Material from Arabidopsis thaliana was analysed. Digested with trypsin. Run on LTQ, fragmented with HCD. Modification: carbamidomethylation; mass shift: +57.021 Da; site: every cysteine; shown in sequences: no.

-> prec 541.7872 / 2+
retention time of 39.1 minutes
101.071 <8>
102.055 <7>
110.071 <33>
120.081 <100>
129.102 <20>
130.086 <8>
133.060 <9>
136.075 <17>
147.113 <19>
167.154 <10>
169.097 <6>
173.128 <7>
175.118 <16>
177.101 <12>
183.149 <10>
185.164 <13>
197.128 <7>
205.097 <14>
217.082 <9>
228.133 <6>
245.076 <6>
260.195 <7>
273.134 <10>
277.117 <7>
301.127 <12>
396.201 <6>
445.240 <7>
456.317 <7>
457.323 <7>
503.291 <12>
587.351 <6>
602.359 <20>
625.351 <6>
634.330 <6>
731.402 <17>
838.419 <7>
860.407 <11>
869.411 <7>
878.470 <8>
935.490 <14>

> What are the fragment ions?
175.118 → y1 +R
503.291 → y4 +NTL
602.359 → y5 +V
731.402 → y6 +E
878.470 → y7 +F
935.490 → y8 +G
205.097 → b2 +FG
177.101 → a2
277.117 → int. FE
102.055 → immonium E
120.081 → immonium F

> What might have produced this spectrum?
FGFEVNTLR
Confidence: confident

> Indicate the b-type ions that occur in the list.
b2.